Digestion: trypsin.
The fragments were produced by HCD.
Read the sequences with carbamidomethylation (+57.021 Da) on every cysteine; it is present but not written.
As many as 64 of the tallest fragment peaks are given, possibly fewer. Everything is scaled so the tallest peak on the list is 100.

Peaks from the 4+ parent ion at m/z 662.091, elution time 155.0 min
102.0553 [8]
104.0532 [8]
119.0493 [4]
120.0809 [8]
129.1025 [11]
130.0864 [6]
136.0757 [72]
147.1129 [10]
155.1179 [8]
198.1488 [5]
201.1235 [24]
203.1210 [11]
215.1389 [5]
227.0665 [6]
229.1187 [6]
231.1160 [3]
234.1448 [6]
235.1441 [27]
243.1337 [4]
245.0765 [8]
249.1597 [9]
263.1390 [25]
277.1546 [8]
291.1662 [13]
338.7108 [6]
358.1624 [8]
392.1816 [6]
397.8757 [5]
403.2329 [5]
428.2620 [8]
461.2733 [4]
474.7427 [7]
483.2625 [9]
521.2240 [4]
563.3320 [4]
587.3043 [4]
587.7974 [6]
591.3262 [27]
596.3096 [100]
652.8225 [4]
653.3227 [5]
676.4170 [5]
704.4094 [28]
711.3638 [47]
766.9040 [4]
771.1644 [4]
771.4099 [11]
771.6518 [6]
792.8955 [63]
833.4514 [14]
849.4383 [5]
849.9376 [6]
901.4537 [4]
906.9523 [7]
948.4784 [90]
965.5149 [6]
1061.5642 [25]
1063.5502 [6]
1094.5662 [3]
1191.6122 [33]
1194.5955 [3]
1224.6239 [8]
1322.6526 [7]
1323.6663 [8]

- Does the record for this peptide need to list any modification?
  No, there is none to report.

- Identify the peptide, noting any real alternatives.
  {"GRTIYLEDIYVMPEYRGQGIGSK": "secure, 99%"}

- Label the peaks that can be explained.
    596.3096 y11^2+
  948.4784 b8
  136.0757 Y immonium
  792.8955 y14^2+
  711.3638 y13^2+
  1191.6122 y11
  704.4094 b6
  235.1441 internal YV-CO
  591.3262 b5
  263.1390 internal YV
  1061.5642 b9
  201.1235 internal DI-CO
  833.4514 b7
  291.1662 y3
  203.1210 internal VM-CO
  129.1025 y1-H2O
  147.1129 y1
  483.2625 y9^2+
  249.1597 internal IY-CO
  102.0553 E immonium
  277.1546 internal IY
  245.0765 internal ED
  428.2620 b4
  104.0532 M immonium
  358.1624 internal LED
  1224.6239 b10
  1323.6663 y12 isotope
  1322.6526 y12
  906.9523 y16^2+
  474.7427 b8^2+
  227.0665 internal ED-H2O
  587.7974 y11-NH3^2+
  229.1187 internal DI
  392.1816 internal DIY
  130.0864 y1-NH3
  849.9376 y15^2+ isotope
  234.1448 y2
  965.5149 y9
  397.8757 y11^3+
  676.4170 a6
  215.1389 internal TI
  849.4383 y15^2+
  653.3227 y12-NH3^2+
  587.3043 y11-H2O^2+
  521.2240 internal YLED
  243.1337 internal LE
  563.3320 a5
  461.2733 y5
  652.8225 y12-H2O^2+
  231.1160 internal VM
  1094.5662 y10

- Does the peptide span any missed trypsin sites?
  The chain stayed uncut after R2 and R16, which makes 2.